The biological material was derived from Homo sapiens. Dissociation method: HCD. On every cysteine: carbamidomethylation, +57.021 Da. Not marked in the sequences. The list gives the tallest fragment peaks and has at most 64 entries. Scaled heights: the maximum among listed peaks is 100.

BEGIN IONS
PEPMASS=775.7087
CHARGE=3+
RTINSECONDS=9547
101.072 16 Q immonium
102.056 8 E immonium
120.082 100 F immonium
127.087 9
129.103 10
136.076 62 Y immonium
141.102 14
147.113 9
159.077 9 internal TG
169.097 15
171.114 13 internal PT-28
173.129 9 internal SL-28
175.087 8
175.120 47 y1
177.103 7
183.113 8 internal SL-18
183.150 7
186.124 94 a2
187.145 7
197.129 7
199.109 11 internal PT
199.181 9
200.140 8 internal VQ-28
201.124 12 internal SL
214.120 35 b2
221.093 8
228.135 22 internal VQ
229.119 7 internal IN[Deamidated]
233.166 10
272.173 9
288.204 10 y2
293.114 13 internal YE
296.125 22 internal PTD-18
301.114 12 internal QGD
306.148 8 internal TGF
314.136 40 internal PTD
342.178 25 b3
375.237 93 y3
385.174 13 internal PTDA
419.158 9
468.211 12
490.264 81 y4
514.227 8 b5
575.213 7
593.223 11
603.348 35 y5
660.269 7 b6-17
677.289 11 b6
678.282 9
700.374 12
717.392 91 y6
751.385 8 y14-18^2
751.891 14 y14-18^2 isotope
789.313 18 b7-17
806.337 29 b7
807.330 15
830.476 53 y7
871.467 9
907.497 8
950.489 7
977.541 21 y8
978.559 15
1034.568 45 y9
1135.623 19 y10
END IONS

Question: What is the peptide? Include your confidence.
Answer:
* NVQGDYEPTDATGFININ[Deamidated]SLR 0.99

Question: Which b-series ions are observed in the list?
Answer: b2, b3, b5, b6 and b7.

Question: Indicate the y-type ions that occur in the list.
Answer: y1, y2, y3, y4, y5, y6, y7, y8, y9 and y10.

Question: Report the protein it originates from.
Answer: Argininosuccinate synthase (ASS1, P00966), residues 378 to 398.

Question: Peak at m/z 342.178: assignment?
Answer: The signal at m/z 342.178 is annotated b3: the first 3 residues (NVQ), charge 1+.